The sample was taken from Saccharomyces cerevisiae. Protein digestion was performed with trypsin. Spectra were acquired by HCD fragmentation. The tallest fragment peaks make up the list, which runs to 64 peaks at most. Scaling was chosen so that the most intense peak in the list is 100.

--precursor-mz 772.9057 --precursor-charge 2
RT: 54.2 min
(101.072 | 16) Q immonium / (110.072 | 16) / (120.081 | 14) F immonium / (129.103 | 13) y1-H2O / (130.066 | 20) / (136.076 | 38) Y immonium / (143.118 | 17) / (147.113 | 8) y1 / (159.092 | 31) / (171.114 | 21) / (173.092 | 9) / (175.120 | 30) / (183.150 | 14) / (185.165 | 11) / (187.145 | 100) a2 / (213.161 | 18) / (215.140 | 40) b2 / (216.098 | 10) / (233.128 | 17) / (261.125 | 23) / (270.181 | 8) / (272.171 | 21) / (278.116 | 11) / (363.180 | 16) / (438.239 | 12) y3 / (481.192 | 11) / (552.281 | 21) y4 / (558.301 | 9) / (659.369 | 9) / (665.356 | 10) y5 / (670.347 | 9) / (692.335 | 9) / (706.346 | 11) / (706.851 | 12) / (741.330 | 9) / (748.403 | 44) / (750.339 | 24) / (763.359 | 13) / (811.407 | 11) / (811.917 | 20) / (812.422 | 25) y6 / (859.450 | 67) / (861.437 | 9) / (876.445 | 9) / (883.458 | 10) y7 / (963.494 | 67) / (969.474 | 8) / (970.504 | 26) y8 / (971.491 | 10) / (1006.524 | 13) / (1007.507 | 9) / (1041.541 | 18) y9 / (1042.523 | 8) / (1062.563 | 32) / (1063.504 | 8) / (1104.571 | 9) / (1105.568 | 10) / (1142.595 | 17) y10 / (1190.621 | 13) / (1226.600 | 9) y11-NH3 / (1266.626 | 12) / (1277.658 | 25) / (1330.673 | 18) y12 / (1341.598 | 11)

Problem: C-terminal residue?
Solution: It is lysine (K).

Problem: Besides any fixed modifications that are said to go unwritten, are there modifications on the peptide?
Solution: Modifications to report: none.

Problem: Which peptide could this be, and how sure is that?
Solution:
* TLSTTASAFLNYQK (99%)

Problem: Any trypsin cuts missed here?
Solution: No missed cleavages.

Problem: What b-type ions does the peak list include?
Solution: b2.

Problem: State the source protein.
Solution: Mitochondrial division protein 1 (MDV1, P47025), residues 13 to 26.

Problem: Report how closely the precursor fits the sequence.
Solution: By calculation the m/z is 772.9014, which means an error of +5.6 ppm.